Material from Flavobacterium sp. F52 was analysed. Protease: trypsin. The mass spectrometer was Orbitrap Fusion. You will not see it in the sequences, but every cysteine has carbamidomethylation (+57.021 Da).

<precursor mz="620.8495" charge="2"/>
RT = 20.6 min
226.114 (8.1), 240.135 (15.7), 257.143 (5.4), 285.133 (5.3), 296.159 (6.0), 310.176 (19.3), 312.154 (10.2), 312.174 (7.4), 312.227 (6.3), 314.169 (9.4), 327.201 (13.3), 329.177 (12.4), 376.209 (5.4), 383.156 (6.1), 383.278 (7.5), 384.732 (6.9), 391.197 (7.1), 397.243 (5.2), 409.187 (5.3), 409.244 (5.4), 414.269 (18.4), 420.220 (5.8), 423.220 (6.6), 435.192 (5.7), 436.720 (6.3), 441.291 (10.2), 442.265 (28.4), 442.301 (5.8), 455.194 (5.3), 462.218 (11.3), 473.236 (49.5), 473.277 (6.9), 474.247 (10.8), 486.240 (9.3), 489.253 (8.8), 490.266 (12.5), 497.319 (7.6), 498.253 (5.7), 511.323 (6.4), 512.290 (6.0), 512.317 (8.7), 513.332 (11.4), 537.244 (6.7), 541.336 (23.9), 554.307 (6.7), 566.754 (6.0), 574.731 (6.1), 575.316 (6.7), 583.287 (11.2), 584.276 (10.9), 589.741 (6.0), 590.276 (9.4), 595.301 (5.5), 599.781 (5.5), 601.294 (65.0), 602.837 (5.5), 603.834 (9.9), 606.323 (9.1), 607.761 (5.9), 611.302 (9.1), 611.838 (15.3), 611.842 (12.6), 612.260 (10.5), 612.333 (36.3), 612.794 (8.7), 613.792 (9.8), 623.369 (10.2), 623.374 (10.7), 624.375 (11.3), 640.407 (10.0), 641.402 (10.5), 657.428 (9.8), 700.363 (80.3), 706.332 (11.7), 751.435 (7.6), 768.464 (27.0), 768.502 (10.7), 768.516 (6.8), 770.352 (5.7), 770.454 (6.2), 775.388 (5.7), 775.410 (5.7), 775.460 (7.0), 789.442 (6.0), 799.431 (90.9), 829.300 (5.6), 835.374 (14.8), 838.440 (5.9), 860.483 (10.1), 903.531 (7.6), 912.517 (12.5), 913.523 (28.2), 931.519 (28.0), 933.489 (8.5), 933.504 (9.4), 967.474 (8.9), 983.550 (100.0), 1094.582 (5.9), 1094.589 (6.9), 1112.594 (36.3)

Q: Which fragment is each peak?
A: y2 +YK 310.176, y3 +Y 473.236, y4 +Q 601.294, y5 +V 700.363, y6 +V 799.431, y7 +I 912.517, y8 +A 983.550, y9 +E 1112.594, b3 +KEA 329.177, b4 +I 442.265, b5 +V 541.336, b6 +V 640.407, b7 +Q 768.464, b7^2+ 384.732, b8 +Y 931.519, b9 +Y 1094.589, y4-H2O 583.287, y4-NH3 584.276, b2-H2O 240.135, b3-NH3 312.154, b6-NH3 623.374, b7-NH3 751.435, b8-H2O 913.523, a4 414.269, a8 903.531, prec-H2O^2+ 611.842, prec-NH3^2+ 612.333, internal EAI-H2O 296.159, internal IVV 312.227, internal EAI 314.169, internal VVQ 327.201, internal VQY 391.197, internal QYY 455.194, internal VVQY 490.266

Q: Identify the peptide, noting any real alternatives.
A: KEAIVVQYYK
Estimated confidence: firm
Next best: none in contention